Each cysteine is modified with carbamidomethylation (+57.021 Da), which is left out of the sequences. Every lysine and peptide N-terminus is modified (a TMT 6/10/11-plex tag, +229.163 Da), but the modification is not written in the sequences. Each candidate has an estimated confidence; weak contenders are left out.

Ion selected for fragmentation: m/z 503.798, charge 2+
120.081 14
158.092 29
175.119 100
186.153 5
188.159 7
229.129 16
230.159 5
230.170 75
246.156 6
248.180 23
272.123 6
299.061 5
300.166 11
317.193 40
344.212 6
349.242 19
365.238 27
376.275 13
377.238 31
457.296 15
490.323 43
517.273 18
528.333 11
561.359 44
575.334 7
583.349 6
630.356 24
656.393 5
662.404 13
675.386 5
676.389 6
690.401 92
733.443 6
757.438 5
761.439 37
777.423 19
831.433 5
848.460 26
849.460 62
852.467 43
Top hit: FLAEAAR, probability 98%
Molecular formula: C43[13C]4H76N11[15N]O12
Cleavages seen: 6 of 6
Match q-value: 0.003
From protein: E3 ubiquitin-protein ligase HECTD3 (HECTD3, Q5T447)
Position in protein: 22-28
Protein's organism: Homo sapiens
Stretches of unproven order: none
Assigned peaks: {"y1": 175.119, "b4": 690.401, "cleaved tag": 230.170, "b3": 561.359, "b2": 490.323, "y3": 317.193, "b5": 761.439, "b1": 377.238, "y1-NH3": 158.092, "y6": 630.356, "a1": 349.242, "y5": 517.273, "y2-NH3": 229.129, "F immonium": 120.081, "a4": 662.404, "y3-NH3": 300.166, "y2": 246.156, "internal AEA": 272.123, "a5": 733.443}

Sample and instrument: The sample material stems from Homo sapiens. Sample details: material: lung tissue; clinical group: never-smoker lung adenocarcinoma without EGFR or ALK alteration; extract: tryptic peptides, high-pH reversed-phase fraction, global proteome; fraction: 7. Peptides were generated by digestion with trypsin. The fragmentation method was HCD, and the measurements were made on Q Exactive.